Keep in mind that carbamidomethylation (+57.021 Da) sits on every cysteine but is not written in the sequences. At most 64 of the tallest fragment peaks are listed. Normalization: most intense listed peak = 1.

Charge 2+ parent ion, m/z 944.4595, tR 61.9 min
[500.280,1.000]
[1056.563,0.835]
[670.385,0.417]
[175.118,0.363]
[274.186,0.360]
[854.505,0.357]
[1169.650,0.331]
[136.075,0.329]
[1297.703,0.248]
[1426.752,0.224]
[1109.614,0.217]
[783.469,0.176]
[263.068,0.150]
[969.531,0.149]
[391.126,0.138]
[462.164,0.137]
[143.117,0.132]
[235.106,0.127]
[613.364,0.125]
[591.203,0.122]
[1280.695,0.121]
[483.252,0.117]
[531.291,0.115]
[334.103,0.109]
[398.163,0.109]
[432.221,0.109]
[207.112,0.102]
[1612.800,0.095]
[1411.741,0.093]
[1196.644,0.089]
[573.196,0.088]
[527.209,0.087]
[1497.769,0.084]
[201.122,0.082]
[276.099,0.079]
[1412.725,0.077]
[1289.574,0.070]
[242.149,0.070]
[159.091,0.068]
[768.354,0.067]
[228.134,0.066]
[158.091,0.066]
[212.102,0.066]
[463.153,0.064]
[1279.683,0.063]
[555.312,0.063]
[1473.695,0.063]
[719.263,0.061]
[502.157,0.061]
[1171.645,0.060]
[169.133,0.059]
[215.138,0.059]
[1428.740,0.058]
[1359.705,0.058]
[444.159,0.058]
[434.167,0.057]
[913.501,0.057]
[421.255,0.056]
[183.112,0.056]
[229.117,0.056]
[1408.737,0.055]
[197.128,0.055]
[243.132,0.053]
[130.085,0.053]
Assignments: y1 +R (175.118), y2 +V (274.186), y4 +PE (500.280), y5 +L (613.364), y6 +G (670.385), y7 +L (783.469), y8 +A (854.505), y9 +D (969.531), y10 +S (1056.563), y11 +I (1169.650), y12 +Q (1297.703), y13 +E (1426.752), y15 +DA (1612.800), b3 +GAM[Oxidation] (276.099), b4 +D (391.126), b5 +A (462.164), b6 +E (591.203), b7 +Q (719.263), y1-NH3 (158.091), y4-NH3 (483.252), y12-H2O (1279.683), y13-H2O (1408.737), b3-CH4SO (212.102), b5-CH4SO (398.163), b6-CH4SO (527.209), b6-H2O (573.196), b8-CH4SO (768.354), a5 (434.167), internal IS-H2O (183.112), internal IS (201.122), internal EV (229.117), internal QI (242.149), internal M[Oxidation]D (263.068), internal AM[Oxidation]D (334.103)
Rank 1: GAM[Oxidation]DAEQISDALGLPEVR (confidence 99%)
Modifications: oxidation on M3 | Monoisotopic mass: 1886.9044 Da | Precursor mass error: +0.0 ppm | Intensity explained: 71% | Bonds covered: 14 of 17 | Source protein: Uncharacterized protein (PTTT1_LOCUS2864, A0A8J9RZH0) | Species: Phaeodactylum tricornutum | Precursor neutral mass: 1886.904 Da

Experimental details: This one is from Phaeodactylum tricornutum. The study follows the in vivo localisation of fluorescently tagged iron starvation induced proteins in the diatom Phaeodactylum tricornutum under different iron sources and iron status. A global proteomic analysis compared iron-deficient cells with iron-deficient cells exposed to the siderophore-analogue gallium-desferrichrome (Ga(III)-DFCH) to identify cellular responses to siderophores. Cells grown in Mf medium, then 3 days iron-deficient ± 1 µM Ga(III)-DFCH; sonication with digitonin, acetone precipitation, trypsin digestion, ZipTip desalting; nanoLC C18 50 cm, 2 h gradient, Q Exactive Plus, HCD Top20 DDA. Experimental condition: material: cells. Digested with trypsin. What were the spectra measured on? Q Exactive Plus.